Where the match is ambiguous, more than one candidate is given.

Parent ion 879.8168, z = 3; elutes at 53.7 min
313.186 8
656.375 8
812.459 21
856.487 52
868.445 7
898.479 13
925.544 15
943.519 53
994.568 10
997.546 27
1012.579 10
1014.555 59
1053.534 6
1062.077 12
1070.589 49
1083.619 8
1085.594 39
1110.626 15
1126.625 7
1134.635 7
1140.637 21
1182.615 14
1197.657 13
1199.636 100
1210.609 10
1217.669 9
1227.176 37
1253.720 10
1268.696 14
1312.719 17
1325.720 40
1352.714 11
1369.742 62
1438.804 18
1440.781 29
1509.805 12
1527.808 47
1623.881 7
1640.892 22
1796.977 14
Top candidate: GQPSKPFVGVLSAGINAASPNK(cam)ELAK, probability 55%; else GQPSKPFVGVLSAGINAASPNKE(cam)LAK, probability 10%; else GQPSKPFVGVLSAGINAASPNKELAK(cam), probability 5%; else another sequence or form, probability 30%
Same sequence; the site is what is uncertain.
Measured neutral mass: 2636.429 Da
Assignments (best match):
- y7, 856.487
- y8, 943.519
- y9, 1014.555
- y10, 1085.594
- y11, 1199.636
- y12, 1312.719
- y13, 1369.742
- y14, 1440.781
- y15, 1527.808
- y16, 1640.892
- y18, 1796.977
- y21^2, 1070.589
- y22^2, 1134.635
- b9, 898.479
- b10, 997.546
- b11, 1110.626
- b12, 1197.657
- b13, 1268.696
- b14, 1325.720
- b15, 1438.804
- b17, 1623.881
- y11-NH3, 1182.615
- y13-NH3, 1352.714
- y15-H2O, 1509.805
- y21-NH3^2, 1062.077
- y24-H2O^2, 1217.669
- internal PSK, 313.186
- internal PSKPFV, 656.375

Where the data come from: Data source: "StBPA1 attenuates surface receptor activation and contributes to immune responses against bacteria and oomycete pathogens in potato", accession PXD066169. Source organism: Solanum tuberosum. GST-StBPA incubated with MBP-StBAK1 kinase domain (30°C, 40 min); FASP digestion with DTT/IAM and trypsin; nanoAcquity nanoLC on a C18 column with a 65 min gradient; Q Exactive, data-dependent top-10 MS/MS. Recorded for this sample: material: recombinant protein (GST-StBPA) in vitro kinase reaction; treatment: MBP-StBAK1 kinase domain. Peptides were generated by digestion with trypsin. Run on Q Exactive.